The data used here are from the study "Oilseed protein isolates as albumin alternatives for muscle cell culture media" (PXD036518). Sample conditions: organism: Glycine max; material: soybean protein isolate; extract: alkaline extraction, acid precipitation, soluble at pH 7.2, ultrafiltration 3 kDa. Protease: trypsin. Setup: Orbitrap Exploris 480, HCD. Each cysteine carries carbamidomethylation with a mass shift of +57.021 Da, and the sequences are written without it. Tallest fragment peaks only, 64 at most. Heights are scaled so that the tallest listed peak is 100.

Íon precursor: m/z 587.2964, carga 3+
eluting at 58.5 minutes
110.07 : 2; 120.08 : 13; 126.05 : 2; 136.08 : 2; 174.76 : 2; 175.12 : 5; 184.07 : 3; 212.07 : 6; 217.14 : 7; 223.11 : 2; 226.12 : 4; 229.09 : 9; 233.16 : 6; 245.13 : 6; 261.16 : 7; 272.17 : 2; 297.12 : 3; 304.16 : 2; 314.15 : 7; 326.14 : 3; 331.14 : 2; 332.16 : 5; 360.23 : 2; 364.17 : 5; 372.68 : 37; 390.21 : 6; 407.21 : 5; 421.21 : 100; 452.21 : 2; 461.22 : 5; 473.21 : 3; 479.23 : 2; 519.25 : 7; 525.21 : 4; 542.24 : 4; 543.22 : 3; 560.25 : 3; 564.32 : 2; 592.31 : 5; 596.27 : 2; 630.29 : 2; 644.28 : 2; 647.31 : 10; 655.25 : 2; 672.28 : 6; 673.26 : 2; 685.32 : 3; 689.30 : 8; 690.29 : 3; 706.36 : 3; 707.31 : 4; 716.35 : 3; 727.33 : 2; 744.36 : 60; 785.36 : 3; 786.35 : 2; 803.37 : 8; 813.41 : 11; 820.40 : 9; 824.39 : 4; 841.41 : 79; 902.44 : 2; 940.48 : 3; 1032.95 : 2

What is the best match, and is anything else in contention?
* NNPFSFLVPPQESQR (99%)

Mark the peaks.
120.08: Imm-F
175.12: y1
212.07: b2-NH3
217.14: internal PF-CO
226.12: internal PQ
229.09: b2
233.16: internal FL-CO
245.13: internal PF
261.16: internal FL
314.15: internal PFS-H2O
326.14: b3
332.16: internal PFS
360.23: internal FLV
364.17: y6-NH3²⁺
372.68: y6²⁺
390.21: y3
421.21: y7²⁺
452.21: internal PPQE
473.21: b4
479.23: internal PFSF
519.25: y4
542.24: b5-H2O
543.22: b5-NH3
560.25: b5
592.31: y10-NH3²⁺
630.29: y5-NH3
647.31: y5
689.30: b6-H2O
690.29: b6-NH3
707.31: b6
727.33: y6-NH3
744.36: y6
803.37: b7-NH3
820.40: b7
824.39: y7-NH3
841.41: y7
902.44: b8-NH3
940.48: y8

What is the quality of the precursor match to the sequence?
theoretical_mz=587.2969; error=-0.9 ppm.